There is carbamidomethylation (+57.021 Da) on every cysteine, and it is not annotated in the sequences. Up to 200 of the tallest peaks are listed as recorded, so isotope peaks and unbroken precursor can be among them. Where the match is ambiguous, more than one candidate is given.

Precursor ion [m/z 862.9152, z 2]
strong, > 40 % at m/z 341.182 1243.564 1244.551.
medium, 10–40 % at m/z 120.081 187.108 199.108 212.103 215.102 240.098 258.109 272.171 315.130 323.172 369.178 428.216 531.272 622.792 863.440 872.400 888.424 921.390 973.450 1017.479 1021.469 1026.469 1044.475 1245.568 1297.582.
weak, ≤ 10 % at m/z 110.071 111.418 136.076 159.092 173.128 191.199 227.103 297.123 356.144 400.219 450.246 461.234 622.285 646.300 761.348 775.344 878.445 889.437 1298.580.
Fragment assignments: 272.171 -> y2, 531.272 -> y4, 646.300 -> y5, 775.344 -> y6, 888.424 -> y7, 1017.479 -> y8, 1243.564 -> y10, 622.285 -> y10²⁺, 369.178 -> b4, 341.182 -> a4, 356.144 -> int. PEE, 622.792 -> y10²⁺ isotope
Possible identities:
- [Gln->pyro-Glu]-QGSLLPEELEDQMPR, 0.99
Theoretical neutral mass: 1723.8087 Da
Stretches of unproven order: Q1-L4, P6-E7, Q12-M13, P14-R15

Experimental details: For digestion, trypsin was used. For these spectra the fragmentation method was HCD.